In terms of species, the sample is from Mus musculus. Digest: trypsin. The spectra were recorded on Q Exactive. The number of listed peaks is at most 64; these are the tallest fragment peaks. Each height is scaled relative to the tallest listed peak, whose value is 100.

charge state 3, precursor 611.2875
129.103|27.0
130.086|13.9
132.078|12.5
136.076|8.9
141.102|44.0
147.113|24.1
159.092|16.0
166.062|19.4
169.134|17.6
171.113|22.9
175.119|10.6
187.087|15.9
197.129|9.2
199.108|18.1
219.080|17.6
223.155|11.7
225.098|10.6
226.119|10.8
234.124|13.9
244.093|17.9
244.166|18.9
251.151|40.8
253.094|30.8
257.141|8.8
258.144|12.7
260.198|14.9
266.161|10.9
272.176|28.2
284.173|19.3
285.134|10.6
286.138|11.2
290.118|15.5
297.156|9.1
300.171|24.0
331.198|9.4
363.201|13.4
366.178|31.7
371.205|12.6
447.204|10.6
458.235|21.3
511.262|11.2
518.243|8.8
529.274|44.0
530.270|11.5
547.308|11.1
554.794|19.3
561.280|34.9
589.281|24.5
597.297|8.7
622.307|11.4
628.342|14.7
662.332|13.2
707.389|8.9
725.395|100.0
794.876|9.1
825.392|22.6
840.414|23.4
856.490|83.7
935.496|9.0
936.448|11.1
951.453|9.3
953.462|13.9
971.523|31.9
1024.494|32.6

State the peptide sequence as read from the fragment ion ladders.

Precursor m/z = 611.2875, charge = 3+, neutral mass = 1830.841 Da.

y ions in order from the C-terminus, measured from water plus a proton (19.018):
y1 147.113: +128.095 = K
y2 284.173: +137.060 = H
y3 371.205: +87.032 = S
y4 458.235: +87.030 = S
y5 529.274: +71.039 = A
y6 628.342: +99.068 = V
y7 725.395: +97.053 = P
y8 840.414: +115.019 = D
Subtract the last y ion from the whole peptide (MH+): 991.43 = a gap, not read here

b ladder, read from the N-terminal end, beginning with a proton (1.007):
b2 300.171: +299.164 = a gap, perhaps L/I + W
b3 447.204: +147.033 = M(+15.99)
b4 518.243: +71.039 = A
b5 589.281: +71.038 = A

Given the precursor mass, the b ion at 589.281 and the y ion at 840.414 break bonds that are 403.16 apart: a gap, not read here

Combined: <gap 299.164>M[Oxidation]AA<gap 403.16>DPVASSHK. These steps give only the mass of each gap.

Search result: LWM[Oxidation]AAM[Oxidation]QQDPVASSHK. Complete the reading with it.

Gap 299.164 -> LW (299.163)
Gap 403.16 -> M[Oxidation]QQ (403.153)
The peptide's calculated mass is 1830.839 Da.

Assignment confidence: near certain
Peak identities: [(147.113, "y1"), (284.173, "y2"), (371.205, "y3"), (458.235, "y4"), (529.274, "y5"), (628.342, "y6"), (725.395, "y7"), (363.201, "y7(2+)"), (840.414, "y8"), (300.171, "b2"), (447.204, "b3"), (518.243, "b4"), (589.281, "b5"), (129.103, "y1-18"), (130.086, "y1-17"), (266.161, "y2-18"), (511.262, "y5-18"), (707.389, "y7-18"), (951.453, "y9-17"), (272.176, "a2"), (258.144, "internal VAS"), (290.118, "internal M[Oxidation]AA"), (159.092, "imm(W)")]